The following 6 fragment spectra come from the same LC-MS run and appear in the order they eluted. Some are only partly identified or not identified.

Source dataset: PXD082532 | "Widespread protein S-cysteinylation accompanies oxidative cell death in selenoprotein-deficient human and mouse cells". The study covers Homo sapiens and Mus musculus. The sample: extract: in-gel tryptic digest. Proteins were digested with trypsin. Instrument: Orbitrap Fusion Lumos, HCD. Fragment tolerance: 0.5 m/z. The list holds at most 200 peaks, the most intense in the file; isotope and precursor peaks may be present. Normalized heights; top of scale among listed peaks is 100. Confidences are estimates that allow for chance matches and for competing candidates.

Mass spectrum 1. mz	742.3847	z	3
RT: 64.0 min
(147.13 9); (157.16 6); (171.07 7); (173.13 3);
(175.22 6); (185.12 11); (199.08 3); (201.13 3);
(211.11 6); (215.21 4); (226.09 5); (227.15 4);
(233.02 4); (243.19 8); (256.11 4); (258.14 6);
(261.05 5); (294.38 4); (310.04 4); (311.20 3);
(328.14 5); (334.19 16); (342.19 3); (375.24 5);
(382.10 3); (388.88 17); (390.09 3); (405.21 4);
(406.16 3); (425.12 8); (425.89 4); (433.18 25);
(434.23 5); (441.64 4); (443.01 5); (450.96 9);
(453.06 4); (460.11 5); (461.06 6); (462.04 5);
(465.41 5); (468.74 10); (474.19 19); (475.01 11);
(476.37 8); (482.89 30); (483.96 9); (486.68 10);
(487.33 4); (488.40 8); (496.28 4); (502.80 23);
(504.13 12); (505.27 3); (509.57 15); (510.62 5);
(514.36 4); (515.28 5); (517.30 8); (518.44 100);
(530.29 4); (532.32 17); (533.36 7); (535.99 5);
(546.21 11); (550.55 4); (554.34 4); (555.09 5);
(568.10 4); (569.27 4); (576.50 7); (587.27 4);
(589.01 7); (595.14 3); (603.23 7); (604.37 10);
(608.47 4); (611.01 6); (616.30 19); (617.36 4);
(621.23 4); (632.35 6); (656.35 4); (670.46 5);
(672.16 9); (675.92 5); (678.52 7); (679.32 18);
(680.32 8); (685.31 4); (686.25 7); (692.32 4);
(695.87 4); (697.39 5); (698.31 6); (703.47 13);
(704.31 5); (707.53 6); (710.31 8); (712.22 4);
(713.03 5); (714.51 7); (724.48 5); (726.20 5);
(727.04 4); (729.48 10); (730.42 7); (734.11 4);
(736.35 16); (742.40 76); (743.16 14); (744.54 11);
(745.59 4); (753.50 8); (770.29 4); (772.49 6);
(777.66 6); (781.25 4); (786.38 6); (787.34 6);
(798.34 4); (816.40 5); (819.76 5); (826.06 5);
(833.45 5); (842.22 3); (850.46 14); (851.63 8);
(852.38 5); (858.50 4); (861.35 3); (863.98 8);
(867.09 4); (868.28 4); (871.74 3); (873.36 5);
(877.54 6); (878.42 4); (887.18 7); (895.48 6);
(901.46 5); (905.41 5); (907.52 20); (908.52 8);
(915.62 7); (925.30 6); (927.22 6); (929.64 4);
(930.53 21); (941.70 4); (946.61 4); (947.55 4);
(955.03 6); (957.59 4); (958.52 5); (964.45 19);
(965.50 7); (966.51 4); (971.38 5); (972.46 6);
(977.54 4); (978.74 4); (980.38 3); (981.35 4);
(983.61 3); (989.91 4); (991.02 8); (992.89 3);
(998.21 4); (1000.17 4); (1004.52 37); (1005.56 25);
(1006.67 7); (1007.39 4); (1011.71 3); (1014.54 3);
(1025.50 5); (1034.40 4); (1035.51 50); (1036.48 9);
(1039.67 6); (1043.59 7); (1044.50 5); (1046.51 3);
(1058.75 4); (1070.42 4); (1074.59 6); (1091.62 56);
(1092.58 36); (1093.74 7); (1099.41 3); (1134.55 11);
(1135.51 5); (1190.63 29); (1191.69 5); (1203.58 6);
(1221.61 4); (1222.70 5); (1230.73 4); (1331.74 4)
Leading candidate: (+26)-LGHVVM(ox)GNNAVSPYQQVIEK (confidence 75%)
Fragment annotation:
y1: 147.13
y4: 488.40
y5: 616.30
y6: 744.54
y7: 907.52
y8: 1004.52
y8(2+): 502.80
y9: 1091.62
y9(2+): 546.21
y10: 1190.63
b3: 334.19
b4: 433.18
b5: 532.32
b6: 679.32
b7: 736.35
b8: 850.46
b9: 964.45
b9(2+): 482.89
b10: 1035.51
b10(2+): 518.44
b11: 1134.55
b12: 1221.61
b4 13C: 434.23
b5 13C: 533.36
y5 13C: 617.36
b6 13C: 680.32
b8 13C: 851.63
y7 13C: 908.52
b9 13C: 965.50
y8 13C: 1005.56
b10 13C: 1036.48
y9 13C: 1092.58
b11 13C: 1135.51
y10 13C: 1191.69

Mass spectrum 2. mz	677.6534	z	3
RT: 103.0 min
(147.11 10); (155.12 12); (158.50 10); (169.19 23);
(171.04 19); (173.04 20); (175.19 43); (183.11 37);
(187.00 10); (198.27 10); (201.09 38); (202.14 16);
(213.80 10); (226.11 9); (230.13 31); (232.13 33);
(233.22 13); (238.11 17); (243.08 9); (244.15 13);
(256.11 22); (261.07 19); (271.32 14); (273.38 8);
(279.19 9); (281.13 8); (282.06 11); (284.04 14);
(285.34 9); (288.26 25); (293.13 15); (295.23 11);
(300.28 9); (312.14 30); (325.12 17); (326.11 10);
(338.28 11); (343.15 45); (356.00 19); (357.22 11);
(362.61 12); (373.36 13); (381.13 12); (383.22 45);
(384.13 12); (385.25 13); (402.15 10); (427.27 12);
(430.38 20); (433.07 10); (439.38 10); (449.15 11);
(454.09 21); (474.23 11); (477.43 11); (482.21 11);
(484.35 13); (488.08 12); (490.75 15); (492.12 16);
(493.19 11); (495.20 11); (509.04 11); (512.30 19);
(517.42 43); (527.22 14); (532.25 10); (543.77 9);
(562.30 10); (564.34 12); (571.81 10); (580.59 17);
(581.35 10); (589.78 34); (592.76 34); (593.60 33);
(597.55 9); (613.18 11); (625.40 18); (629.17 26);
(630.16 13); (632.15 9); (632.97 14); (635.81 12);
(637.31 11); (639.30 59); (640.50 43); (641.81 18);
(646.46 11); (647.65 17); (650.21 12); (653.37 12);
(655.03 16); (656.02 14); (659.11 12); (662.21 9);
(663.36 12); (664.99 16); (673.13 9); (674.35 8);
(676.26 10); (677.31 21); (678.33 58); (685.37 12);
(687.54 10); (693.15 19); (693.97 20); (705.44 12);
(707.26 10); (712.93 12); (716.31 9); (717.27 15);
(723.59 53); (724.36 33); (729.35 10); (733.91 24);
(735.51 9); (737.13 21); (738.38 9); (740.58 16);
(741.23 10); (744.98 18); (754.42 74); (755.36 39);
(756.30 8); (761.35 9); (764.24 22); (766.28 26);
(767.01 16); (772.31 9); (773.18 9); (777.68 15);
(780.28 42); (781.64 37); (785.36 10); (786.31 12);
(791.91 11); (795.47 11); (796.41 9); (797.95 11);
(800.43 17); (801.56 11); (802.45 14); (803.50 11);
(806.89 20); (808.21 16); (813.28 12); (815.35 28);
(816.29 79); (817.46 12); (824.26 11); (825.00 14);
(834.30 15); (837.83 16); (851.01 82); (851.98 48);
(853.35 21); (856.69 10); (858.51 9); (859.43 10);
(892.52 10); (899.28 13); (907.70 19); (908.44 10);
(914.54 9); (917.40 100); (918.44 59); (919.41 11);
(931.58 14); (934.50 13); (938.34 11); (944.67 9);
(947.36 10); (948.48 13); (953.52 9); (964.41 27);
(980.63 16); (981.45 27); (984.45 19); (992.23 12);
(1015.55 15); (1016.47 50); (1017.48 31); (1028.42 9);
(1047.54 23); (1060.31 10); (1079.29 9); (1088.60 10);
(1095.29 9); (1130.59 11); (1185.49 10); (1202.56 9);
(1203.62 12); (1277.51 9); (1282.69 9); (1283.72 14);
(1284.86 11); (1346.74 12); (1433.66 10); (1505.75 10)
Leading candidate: NDLSPASSGN(deam)AVYDFFIGR (confidence 90%)
Elemental formula: C90H131N23O31; Species: Homo sapiens; Stretches of unproven order: N1-D2, S4-P5, N10-A11, D14-I17
Fragment annotation:
y1: 175.19
y2: 232.13
y6: 754.42
y7: 917.40
y8: 1016.47
y10: 1202.56
y13: 1433.66
b2: 230.13
b3: 343.15
b5: 527.22
b7: 685.37
b8: 772.31
b13: 1277.51
y4-H2O: 474.23
b3-H2O: 325.12
y5 or b13(2+): 639.30
y6 13C: 755.36
y7 13C: 918.44
y8 13C: 1017.48

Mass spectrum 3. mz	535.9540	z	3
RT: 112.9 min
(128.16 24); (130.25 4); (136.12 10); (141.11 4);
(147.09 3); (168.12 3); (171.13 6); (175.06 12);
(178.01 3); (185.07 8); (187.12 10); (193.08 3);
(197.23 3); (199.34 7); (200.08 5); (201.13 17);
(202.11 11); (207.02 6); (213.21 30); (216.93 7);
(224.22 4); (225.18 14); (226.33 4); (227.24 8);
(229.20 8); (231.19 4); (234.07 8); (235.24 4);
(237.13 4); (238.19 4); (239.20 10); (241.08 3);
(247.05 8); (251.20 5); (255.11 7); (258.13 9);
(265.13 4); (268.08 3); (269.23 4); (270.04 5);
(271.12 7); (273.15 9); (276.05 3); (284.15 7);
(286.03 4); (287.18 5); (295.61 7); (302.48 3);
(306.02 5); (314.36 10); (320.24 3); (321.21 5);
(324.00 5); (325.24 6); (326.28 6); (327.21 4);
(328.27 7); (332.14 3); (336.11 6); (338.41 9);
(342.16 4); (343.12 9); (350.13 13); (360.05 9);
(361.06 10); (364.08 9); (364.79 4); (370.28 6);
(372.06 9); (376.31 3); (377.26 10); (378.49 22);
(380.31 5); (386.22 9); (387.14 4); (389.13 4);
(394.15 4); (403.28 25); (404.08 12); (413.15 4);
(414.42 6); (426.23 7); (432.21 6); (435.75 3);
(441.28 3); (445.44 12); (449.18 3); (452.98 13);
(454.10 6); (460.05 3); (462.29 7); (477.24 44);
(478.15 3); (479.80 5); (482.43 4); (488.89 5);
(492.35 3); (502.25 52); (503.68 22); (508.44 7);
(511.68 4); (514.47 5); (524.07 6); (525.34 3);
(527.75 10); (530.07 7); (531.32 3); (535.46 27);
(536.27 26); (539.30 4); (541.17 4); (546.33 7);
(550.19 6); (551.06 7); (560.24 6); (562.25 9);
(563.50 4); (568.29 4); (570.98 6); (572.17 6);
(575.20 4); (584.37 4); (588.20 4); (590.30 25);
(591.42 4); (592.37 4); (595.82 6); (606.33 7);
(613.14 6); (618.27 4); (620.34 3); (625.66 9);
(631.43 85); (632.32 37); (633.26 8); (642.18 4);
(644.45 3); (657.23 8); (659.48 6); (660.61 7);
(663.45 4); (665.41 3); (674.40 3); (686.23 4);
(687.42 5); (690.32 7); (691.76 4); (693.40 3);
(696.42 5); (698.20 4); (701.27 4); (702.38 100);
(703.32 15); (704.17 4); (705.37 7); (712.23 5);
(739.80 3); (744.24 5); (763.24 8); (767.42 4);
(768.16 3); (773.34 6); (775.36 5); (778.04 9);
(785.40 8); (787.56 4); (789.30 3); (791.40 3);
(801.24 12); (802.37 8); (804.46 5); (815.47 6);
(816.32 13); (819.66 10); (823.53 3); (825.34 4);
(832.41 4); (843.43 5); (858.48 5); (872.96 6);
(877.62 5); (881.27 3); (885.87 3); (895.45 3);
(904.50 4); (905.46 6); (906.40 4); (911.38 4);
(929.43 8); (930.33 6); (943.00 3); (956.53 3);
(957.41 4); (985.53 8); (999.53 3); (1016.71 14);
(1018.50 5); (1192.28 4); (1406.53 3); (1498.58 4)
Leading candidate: (ac)-STFVLSNLAEVVER (confidence 85%)
Elemental formula: C71H116N18O24; Species: Homo sapiens; Stretches of unproven order: S1-T2, F3-V4, V12-E13
Fragment annotation:
y1: 175.06
y3: 403.28
y4: 502.25
y5: 631.43
y6: 702.38
y7: 815.47
y8: 929.43
y9: 1016.71
b2: 231.19
b4: 477.24
b4(2+): 239.20
b5: 590.30
b7: 791.40
b8: 904.50
b8(2+): 452.98
y3-NH3: 386.22
b2-H2O: 213.21
b3-H2O: 360.05
a3: 350.13
a5: 562.25
b4 13C: 478.15
b5 13C: 591.42
y5 13C: 632.32
y6 13C: 703.32
y8 13C: 930.33

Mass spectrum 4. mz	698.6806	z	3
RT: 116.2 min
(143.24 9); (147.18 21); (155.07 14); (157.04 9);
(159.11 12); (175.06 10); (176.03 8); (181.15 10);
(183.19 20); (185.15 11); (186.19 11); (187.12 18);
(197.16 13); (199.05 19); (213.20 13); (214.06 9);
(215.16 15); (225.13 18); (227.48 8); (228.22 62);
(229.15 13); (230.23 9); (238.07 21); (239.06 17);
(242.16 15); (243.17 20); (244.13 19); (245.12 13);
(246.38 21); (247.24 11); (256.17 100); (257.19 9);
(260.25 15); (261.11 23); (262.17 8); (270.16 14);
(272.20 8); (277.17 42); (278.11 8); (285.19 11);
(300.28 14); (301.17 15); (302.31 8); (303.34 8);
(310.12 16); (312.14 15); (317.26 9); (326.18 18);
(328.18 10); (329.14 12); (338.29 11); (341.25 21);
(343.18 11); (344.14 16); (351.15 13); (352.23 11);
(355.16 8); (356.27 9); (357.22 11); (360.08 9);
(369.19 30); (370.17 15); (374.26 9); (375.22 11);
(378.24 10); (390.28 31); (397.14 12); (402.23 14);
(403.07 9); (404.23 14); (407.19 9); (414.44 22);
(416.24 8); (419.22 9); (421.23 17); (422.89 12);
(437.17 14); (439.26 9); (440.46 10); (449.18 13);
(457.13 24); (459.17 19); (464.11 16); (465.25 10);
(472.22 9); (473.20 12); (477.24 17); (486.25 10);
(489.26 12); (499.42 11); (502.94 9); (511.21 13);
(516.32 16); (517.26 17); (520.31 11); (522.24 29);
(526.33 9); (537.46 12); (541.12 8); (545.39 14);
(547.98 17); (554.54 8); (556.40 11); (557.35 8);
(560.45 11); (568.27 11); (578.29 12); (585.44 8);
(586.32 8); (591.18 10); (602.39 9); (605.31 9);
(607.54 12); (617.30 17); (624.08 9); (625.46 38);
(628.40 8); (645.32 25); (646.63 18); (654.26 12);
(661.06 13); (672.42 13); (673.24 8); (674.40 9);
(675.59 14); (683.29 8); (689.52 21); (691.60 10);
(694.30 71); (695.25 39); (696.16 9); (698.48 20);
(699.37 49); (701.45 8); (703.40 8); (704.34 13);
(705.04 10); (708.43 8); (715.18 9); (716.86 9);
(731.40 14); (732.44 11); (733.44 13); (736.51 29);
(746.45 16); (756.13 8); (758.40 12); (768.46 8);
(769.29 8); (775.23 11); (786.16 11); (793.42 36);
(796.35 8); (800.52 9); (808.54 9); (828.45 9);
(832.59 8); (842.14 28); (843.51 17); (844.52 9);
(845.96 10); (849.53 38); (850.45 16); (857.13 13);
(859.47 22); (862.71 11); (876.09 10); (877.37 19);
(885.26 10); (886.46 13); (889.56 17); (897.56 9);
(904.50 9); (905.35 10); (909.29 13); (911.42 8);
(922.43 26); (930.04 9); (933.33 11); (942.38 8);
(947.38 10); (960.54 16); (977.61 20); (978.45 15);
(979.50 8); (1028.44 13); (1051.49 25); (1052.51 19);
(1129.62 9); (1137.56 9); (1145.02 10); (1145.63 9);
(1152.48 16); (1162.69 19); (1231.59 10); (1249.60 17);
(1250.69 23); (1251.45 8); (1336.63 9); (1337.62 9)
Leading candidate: (ac)-NVIFEISPTEEVGDFEVK (confidence 80%)
Fragment annotation:
y1: 147.18
y3: 375.22
y4: 522.24
y6: 694.30
y7: 793.42
y8: 922.43
y9: 1051.49
y9(2+): 526.33
y10: 1152.48
y11: 1249.60
y11(2+): 625.46
y12: 1336.63
b1: 157.04
b2: 256.17
b3: 369.19
b4: 516.32
b5: 645.32
b6: 758.40
b8: 942.38
y3-H2O: 357.22
b2-H2O: 238.07
b3-H2O: 351.15
b5-NH3: 628.40
b7-NH3: 828.45
a3: 341.25
y2-H2O or a2: 228.22
y6 13C: 695.25
y9 13C: 1052.51
y12 13C: 1337.62

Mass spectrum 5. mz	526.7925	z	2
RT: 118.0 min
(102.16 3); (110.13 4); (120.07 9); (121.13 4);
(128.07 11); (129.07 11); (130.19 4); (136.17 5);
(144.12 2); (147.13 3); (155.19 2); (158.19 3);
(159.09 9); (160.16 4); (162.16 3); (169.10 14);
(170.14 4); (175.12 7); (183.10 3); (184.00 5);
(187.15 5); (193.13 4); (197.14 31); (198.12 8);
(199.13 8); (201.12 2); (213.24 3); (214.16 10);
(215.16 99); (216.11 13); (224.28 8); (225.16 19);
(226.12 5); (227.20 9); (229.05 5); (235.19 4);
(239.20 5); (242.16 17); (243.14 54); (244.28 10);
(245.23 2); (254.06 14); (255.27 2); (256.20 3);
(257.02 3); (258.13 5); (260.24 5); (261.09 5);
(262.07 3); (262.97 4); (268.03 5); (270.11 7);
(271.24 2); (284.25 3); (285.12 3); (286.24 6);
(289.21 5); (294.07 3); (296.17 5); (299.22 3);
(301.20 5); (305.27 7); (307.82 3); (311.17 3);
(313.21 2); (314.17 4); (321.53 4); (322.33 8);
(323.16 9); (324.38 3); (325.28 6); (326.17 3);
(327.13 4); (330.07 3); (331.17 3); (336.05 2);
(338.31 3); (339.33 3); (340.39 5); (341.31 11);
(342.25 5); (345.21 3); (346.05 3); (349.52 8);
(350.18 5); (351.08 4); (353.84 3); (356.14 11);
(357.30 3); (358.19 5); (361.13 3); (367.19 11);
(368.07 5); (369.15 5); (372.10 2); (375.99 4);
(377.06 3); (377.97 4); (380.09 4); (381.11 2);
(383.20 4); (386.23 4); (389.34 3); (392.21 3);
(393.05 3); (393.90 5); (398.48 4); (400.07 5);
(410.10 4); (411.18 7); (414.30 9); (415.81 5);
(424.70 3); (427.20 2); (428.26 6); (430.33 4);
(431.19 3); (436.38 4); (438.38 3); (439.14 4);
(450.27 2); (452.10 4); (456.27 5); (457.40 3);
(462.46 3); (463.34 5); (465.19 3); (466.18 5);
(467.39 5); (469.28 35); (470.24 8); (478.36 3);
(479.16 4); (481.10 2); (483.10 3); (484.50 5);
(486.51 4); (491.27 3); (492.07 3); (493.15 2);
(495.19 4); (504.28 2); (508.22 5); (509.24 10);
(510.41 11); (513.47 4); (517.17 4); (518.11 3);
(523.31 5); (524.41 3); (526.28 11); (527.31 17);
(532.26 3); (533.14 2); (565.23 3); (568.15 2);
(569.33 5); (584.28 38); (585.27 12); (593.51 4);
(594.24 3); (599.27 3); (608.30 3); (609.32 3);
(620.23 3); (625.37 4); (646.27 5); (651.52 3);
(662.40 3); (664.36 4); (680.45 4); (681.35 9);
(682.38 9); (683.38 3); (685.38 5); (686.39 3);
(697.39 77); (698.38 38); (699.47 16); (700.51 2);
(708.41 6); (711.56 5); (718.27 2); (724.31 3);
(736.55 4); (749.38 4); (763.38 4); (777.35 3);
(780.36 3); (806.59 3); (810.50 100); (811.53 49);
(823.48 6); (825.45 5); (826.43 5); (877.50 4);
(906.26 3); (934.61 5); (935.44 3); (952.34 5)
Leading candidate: (ac)-SLLIDFFR (confidence 80%)
Fragment annotation:
y1: 175.12
y4: 584.28
y5: 697.39
y6: 810.50
b2: 243.14
b3: 356.14
b2-H2O: 225.16
a2: 215.16
y3 or b4: 469.28
imm F: 120.07
b3 13C: 357.30
y4 13C: 585.27
y5 13C: 698.38
y6 13C: 811.53

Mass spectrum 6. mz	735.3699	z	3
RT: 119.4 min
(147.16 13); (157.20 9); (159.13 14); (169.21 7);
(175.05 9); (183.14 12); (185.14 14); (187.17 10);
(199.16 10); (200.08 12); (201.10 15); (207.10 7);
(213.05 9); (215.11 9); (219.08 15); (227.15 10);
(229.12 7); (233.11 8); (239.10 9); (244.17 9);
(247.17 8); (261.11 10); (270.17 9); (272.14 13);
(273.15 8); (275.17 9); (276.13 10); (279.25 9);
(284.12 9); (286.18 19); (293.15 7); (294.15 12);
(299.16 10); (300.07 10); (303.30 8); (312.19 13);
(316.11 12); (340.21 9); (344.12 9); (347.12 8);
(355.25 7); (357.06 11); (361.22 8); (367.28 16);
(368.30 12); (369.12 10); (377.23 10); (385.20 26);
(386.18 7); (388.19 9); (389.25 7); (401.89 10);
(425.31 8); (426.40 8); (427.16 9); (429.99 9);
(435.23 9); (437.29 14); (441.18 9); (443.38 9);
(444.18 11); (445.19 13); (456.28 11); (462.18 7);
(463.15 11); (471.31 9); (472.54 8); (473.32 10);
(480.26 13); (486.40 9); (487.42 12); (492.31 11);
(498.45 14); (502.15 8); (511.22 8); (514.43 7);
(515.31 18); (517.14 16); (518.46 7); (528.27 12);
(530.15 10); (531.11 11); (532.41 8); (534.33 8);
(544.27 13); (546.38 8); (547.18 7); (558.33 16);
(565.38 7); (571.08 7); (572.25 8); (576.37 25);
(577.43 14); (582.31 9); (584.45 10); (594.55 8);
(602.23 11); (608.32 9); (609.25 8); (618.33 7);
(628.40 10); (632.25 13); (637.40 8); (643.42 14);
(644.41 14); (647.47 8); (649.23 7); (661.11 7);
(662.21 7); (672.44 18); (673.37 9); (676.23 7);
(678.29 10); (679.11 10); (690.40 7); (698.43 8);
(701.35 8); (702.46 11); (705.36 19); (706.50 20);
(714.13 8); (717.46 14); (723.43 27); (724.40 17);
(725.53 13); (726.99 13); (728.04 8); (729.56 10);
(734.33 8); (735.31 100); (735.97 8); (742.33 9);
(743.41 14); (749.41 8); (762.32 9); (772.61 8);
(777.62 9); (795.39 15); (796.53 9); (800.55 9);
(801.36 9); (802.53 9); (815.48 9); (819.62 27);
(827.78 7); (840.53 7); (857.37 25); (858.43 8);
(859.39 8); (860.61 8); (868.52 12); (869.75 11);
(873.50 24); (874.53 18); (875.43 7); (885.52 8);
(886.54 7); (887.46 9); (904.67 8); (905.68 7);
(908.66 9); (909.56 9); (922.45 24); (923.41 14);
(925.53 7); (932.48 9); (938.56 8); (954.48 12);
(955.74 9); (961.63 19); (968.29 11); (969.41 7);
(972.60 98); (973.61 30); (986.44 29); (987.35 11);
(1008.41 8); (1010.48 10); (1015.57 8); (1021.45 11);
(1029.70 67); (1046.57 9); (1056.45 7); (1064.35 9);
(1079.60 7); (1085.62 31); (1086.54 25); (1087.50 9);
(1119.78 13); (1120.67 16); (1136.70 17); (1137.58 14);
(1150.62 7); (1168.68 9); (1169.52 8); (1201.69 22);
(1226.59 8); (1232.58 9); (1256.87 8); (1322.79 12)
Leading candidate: (ac)-LHLGIPEAVFVEDVDSFM(ox)K (confidence 85%)
Elemental formula: C101H154N22O31S; Stretches of unproven order: L1-H2, L3-I5, P6-E7, V14-D15
Fragment annotation:
y1: 147.16
y2: 294.15
y3: 441.18
y4: 528.27
y6: 742.33
y7: 857.37
y8: 986.44
y9: 1085.62
y10: 1232.58
b2: 293.15
b5: 576.37
b7: 802.53
b8: 873.50
b9: 972.60
b18(2+): 1029.70
y4-NH3: 511.22
b2-H2O: 275.17
b5-H2O: 558.33
y7 13C: 858.43
b9 13C: 973.61
y8 13C: 987.35
y9 13C: 1086.54